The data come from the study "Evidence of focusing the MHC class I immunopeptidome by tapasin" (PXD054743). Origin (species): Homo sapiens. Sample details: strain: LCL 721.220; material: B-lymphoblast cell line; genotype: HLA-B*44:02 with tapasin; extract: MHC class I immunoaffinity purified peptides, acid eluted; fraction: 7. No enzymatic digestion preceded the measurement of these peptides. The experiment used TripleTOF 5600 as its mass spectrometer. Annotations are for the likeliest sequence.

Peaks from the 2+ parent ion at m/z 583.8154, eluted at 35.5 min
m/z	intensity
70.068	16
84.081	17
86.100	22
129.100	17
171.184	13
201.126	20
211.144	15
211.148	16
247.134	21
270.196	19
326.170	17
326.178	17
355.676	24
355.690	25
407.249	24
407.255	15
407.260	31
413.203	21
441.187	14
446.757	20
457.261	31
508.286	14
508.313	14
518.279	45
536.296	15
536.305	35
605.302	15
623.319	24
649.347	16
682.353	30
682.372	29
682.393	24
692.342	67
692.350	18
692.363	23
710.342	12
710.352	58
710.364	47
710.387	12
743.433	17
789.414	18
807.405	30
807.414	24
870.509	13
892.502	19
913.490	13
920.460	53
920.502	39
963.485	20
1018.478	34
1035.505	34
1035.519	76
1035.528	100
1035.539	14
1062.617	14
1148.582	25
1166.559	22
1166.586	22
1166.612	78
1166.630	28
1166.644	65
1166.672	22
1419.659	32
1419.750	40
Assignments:
70.07  imm. P
270.20  b_2
326.17  int(PLD)
355.68  b_6(2+)
407.25  b_3
413.20  int(SPLD)
457.26  y_4
518.28  b_4-H2O
536.30  b_4
623.32  b_5
692.35  b_6-H2O
710.36  b_6
789.41  b_7-H2O
807.41  b_7
892.50  a_8
920.50  b_8
1018.48  b_9-NH3
1035.52  b_9
1166.61  prec
Call: RIHESSPLDL
Estimated confidence: 99%
Not ruled out: none
PTMs: none
Chemical formula: C50H83N15O17
Intensity explained: 33%
Bond coverage: 8 of 9
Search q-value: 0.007
Species: Homo sapiens